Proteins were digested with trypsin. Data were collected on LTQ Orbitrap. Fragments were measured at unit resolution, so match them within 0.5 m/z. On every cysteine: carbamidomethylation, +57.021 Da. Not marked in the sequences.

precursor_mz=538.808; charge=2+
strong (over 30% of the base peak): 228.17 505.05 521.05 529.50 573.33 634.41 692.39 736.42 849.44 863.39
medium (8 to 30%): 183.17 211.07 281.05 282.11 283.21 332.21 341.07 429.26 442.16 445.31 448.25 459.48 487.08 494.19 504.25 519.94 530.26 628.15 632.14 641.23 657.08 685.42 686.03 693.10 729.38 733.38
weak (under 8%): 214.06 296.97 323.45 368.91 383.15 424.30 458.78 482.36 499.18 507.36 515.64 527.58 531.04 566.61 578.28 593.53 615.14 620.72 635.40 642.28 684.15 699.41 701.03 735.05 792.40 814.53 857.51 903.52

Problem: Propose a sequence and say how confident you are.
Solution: LNLYQLNAK (very strong)

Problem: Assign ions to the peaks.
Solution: 736.42: y6 | 849.44: y7 | 529.50: prec-H2O^2+ | 573.33: y5 | 228.17: b2 | 445.31: y4 | 504.25: b4 | 332.21: y3 | 211.07: b2-NH3 | 482.36: y8^2+ | 368.91: y6^2+

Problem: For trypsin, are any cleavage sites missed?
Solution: The peptide contains none.